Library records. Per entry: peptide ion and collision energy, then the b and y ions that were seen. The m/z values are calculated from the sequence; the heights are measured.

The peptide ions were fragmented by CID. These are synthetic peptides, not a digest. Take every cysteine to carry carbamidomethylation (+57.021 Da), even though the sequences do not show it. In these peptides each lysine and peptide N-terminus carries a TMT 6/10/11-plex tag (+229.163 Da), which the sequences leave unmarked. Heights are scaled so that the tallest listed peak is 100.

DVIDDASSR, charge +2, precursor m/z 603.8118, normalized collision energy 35
Mz 175.119 Int 2.0 y1
Mz 262.151 Int 1.0 y2
Mz 345.197 Int 14.0 b1
Mz 349.183 Int 2.0 y3
Mz 420.220 Int 93.0 y4
Mz 444.266 Int 10.0 b2
Mz 535.247 Int 55.0 y5
Mz 557.350 Int 9.0 b3
Mz 650.274 Int 4.0 y6
Mz 672.377 Int 60.0 b4
Mz 763.358 Int 7.0 y7
Mz 787.404 Int 100.0 b5
Mz 858.441 Int 9.0 b6
Mz 862.427 Int 12.0 y8
Mz 945.473 Int 7.0 b7
Mz 1032.505 Int 4.0 b8

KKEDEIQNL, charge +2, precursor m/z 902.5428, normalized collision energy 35
Mz 587.428 Int 4.0 b1
Mz 594.881 Int 100.0 b4++
Mz 659.403 Int 28.0 b5++
Mz 715.945 Int 22.0 b6++
Mz 779.974 Int 38.0 b7++
Mz 836.995 Int 93.0 b8++
Mz 944.686 Int 1.0 b2
Mz 1073.729 Int 2.0 b3
Mz 1188.755 Int 9.0 b4
Mz 1217.657 Int 4.0 y8
Mz 1317.798 Int 3.0 b5
Mz 1430.882 Int 4.0 b6

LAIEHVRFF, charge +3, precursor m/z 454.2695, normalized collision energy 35
Mz 166.086 Int 4.0 y1
Mz 313.155 Int 5.0 y2
Mz 343.254 Int 6.0 b1
Mz 353.195 Int 100.0 y5++
Mz 397.242 Int 88.0 b5++
Mz 414.291 Int 40.0 b2
Mz 417.716 Int 11.0 y6++
Mz 446.776 Int 6.0 b6++
Mz 469.256 Int 33.0 y3
Mz 474.259 Int 2.0 y7++
Mz 509.777 Int 3.0 y8++
Mz 524.827 Int 16.0 b7++
Mz 527.375 Int 55.0 b3
Mz 568.324 Int 79.0 y4
Mz 598.361 Int 12.0 b8++
Mz 656.418 Int 79.0 b4
Mz 705.383 Int 41.0 y5
Mz 793.477 Int 2.0 b5
Mz 834.426 Int 7.0 y6

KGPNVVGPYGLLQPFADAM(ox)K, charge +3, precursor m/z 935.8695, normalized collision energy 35
Mz 376.276 Int 5.0 y1
Mz 428.276 Int 2.0 b4++
Mz 464.244 Int 4.0 y6++
Mz 477.810 Int 5.0 b5++
Mz 512.770 Int 13.0 y7++
Mz 523.311 Int 3.0 y2
Mz 527.345 Int 8.0 b6++
Mz 555.855 Int 4.0 b7++
Mz 576.800 Int 2.0 y8++
Mz 587.428 Int 2.0 b1
Mz 594.348 Int 8.0 y3
Mz 633.342 Int 1.0 y9++
Mz 685.913 Int 11.0 b9++
Mz 709.375 Int 6.0 y4
Mz 714.424 Int 13.0 b10++
Mz 770.966 Int 47.0 b11++
Mz 780.412 Int 5.0 y5
Mz 827.508 Int 42.0 b12++
Mz 848.453 Int 4.0 y13++
Mz 855.545 Int 1.0 b4
Mz 876.963 Int 10.0 y14++
Mz 891.538 Int 100.0 b13++
Mz 926.497 Int 2.0 y15++
Mz 927.481 Int 2.0 y6
Mz 954.614 Int 3.0 b5
Mz 1013.598 Int 6.0 b15++
Mz 1024.533 Int 69.0 y7
Mz 1049.117 Int 7.0 b16++
Mz 1053.682 Int 10.0 b6
Mz 1106.630 Int 12.0 b17++
Mz 1110.703 Int 6.0 b7
Mz 1142.149 Int 3.0 b18++
Mz 1152.592 Int 12.0 y8
Mz 1215.666 Int 2.0 b19++
Mz 1265.676 Int 9.0 y9
Mz 1370.820 Int 2.0 b9
Mz 1378.760 Int 1.0 y10
Mz 1427.841 Int 1.0 b10
Mz 1435.782 Int 2.0 y11
Mz 1540.925 Int 2.0 b11
Mz 1654.009 Int 4.0 b12
Mz 1695.898 Int 1.0 y13
Mz 1752.919 Int 1.0 y14
Mz 1782.068 Int 4.0 b13

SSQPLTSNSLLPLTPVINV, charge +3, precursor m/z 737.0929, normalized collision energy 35
Mz 232.129 Int 3.6 y2
Mz 345.213 Int 3.6 y3
Mz 532.293 Int 20.0 b3
Mz 541.334 Int 29.1 y5
Mz 629.346 Int 5.5 b4
Mz 642.382 Int 10.9 y6
Mz 742.430 Int 5.5 b5
Mz 843.477 Int 9.1 b6
Mz 852.519 Int 100.0 y8
Mz 965.603 Int 29.1 y9
Mz 1044.552 Int 1.8 b8
Mz 1078.687 Int 5.5 y10
Mz 1131.584 Int 3.6 b9
Mz 1244.668 Int 5.5 b10
Mz 1357.752 Int 10.9 b11

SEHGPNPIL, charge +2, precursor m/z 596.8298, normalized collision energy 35
Mz 320.666 Int 1.6 b4++
Mz 342.239 Int 14.1 y3
Mz 426.214 Int 46.9 b6++
Mz 446.245 Int 6.2 b2
Mz 456.282 Int 1.6 y4
Mz 474.740 Int 100.0 b7++
Mz 531.282 Int 95.3 b8++
Mz 553.334 Int 6.2 y5
Mz 610.356 Int 7.8 y6
Mz 640.325 Int 14.1 b4
Mz 737.378 Int 1.6 b5
Mz 747.415 Int 3.1 y7
Mz 851.421 Int 46.9 b6